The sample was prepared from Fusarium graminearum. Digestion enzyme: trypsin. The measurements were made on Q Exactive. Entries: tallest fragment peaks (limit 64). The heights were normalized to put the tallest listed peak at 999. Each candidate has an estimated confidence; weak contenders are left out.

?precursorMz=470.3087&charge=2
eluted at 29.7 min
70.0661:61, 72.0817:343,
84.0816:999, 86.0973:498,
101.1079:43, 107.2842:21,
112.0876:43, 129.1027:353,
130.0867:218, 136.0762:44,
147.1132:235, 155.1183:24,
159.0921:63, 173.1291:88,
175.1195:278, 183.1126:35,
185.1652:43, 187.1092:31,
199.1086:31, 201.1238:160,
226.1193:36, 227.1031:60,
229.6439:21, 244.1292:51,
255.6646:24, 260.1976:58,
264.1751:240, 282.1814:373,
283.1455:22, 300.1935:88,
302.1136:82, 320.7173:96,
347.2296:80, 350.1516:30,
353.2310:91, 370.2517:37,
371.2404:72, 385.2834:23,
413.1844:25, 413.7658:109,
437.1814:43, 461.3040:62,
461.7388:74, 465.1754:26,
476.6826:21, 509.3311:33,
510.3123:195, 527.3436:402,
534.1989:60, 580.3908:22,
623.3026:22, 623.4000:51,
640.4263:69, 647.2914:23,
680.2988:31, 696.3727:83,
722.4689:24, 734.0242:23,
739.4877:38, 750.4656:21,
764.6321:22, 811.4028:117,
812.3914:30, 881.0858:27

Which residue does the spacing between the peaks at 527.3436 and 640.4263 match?
Difference 113.0827, in line with leucine or isoleucine (L/I) (residue mass 113.0841).

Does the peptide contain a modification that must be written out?
No, there is none to report.

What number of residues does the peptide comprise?
Length: 8 residues.

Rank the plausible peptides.
LSVIPVRR
Assignment confidence: 99%
Other candidates: nothing close

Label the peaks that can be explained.
70.0661 imm. P, 72.0817 imm. V, 86.0973 imm. L/I, 112.0876 imm. R-NH3, 173.1291 a2, 175.1195 y1, 183.1126 b2-H2O, 187.1092 int(SV), 201.1238 b2, 255.6646 y4-NH3++, 264.1751 y4++, 282.1814 b3-H2O, 300.1935 b3, 320.7173 y5++, 353.2310 int(PVR), 370.2517 y6++, 413.7658 y7++, 461.3040 p-H2O++, 509.3311 y4-H2O, 510.3123 y4-NH3, 527.3436 y4, 623.4000 y5-NH3, 640.4263 y5, 722.4689 y6-NH3

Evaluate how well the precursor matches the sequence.
The computed m/z is 470.3085; the error is therefore +0.3 ppm.